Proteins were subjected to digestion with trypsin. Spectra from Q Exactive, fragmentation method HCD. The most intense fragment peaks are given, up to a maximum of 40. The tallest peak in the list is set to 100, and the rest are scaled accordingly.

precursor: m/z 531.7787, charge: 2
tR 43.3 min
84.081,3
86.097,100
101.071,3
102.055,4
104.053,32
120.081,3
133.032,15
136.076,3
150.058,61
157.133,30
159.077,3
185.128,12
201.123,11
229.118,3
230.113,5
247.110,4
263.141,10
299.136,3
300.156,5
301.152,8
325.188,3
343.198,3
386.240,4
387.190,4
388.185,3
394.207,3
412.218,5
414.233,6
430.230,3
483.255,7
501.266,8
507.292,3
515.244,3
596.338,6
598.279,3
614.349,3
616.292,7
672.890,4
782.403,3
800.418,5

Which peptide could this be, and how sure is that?
AITGASLADIM
Confidence: firm, 99%
Lower-ranked matches: none

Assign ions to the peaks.
imm L/I = 86.097 | imm M = 104.053 | y1 = 150.058 | a2 = 157.133 | int(TG) = 159.077 | b2 = 185.128 | int(SL) = 201.123 | int(DI) = 229.118 | int(TGA) = 230.113 | y2 = 263.141 | int(LAD) = 300.156 | b4-H2O = 325.188 | b4 = 343.198 | a5 = 386.240 | int(SLAD) = 387.190 | b5 = 414.233 | b6-H2O = 483.255 | b6 = 501.266 | b7-H2O = 596.338 | b7 = 614.349 | b9-H2O = 782.403 | b9 = 800.418

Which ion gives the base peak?
The ion imm L/I gives the peak at m/z 86.097; it corresponds to the immonium ion of leucine or isoleucine.

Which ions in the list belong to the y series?
y1 and y2.